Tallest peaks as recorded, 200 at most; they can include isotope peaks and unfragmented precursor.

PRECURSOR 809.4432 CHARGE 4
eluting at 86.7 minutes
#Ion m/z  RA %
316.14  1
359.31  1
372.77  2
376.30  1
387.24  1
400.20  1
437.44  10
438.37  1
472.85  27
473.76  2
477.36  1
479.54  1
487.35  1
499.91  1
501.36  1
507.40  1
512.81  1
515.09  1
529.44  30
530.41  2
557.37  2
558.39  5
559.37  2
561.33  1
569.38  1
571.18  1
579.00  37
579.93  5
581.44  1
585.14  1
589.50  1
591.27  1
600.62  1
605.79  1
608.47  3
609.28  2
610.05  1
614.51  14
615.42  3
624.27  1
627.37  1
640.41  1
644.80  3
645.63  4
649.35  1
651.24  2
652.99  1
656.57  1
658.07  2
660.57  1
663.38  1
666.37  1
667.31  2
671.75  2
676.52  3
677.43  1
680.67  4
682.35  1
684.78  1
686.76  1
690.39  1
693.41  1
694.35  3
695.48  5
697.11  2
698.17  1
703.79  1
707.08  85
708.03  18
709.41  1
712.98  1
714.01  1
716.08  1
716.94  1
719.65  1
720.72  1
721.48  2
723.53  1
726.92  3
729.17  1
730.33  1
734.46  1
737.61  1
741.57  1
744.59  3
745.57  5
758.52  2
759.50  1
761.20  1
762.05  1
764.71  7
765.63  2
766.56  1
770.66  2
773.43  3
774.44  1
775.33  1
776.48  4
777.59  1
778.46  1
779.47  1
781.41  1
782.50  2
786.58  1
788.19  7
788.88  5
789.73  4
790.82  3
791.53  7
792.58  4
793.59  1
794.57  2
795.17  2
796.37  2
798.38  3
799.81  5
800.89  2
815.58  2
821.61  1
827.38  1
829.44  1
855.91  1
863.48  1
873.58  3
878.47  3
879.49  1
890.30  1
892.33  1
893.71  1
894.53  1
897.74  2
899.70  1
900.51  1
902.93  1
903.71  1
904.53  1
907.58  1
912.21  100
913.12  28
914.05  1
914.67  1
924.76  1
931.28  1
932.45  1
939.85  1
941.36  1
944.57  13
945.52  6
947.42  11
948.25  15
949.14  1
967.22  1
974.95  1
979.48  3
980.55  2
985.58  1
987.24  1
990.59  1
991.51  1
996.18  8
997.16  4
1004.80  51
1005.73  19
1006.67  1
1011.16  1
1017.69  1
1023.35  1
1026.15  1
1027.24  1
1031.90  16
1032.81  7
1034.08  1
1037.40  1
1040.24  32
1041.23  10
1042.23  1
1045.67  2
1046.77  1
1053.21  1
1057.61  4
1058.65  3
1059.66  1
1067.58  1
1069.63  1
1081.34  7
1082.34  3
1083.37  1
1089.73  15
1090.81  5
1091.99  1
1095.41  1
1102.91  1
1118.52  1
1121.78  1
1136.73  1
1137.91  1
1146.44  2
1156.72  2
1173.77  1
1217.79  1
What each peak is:
  912.21 y16++
  947.42 y17++ +A
  1004.80 y18++ +N
  1040.24 y19++ +A
  1089.73 y20++ +V
  558.39 b4
  744.59 b5 +W
  873.58 b6 +E
  437.44 b6++
  944.57 b7 +A
  472.85 b7++
  1057.61 b8 +I
  529.44 b8++
  579.00 b9++ +V
  614.51 b10++ +A
  707.08 b12++ +NA
  559.37 b4 13C
  945.52 b7 13C
Possible sequences: {"[TMT6plex]-SVAAWEAIVANAPEGSTGLVVAHDAVNK[TMT6plex]": "99%"}
Modified residues: a TMT 6/10/11-plex tag on the N-terminus and a TMT 6/10/11-plex tag on K28
Chemical formula: C138[13C]8H234N36[15N]2O44
Cleavages seen: 9 of 27
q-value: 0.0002
Measured neutral mass: 3233.744 Da
Order taken from the database: S1-A4, P13-K28

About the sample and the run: Species of origin: Synechococcus elongatus PCC 7942 = FACHB-805. The sample: strain: PCC 7942; time: dawn; extract: soluble supernatant fraction. Enzymatic digestion was performed using trypsin. Note that the data were acquired on Orbitrap Fusion Lumos with CID fragmentation. Low-resolution MS/MS; allow 0.5 m/z on fragment masses.